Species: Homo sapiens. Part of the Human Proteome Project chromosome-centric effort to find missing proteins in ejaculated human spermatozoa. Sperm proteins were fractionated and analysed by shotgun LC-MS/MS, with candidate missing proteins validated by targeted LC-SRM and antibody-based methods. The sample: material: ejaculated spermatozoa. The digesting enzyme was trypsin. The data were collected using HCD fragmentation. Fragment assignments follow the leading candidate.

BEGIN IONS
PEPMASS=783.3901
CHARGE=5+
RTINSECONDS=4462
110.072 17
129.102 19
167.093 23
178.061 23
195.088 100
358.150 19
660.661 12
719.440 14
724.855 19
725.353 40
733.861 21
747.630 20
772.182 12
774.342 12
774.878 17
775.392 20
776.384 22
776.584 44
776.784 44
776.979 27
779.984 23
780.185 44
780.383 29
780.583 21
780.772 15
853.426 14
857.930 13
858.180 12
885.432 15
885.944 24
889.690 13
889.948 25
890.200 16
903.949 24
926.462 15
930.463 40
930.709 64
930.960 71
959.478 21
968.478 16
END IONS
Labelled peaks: y15 2+ (853.43), y16 2+ +T (903.95), b2 +GH (195.09), b3 +Y (358.15), y1-H2O (129.10), y17-NH3 2+ (959.48), b7-H2O (780.38), a2 (167.09), precursor-NH3 5+ (779.98), imm. H (110.07), precursor-NH3 5+ iso1 (780.19)
Hits:
- GHYQNVVEVREEHSSKVQTSLC[Carbamidomethyl]PAHQDKLQHGSK | 0.60
Measured neutral mass: 3911.914 Da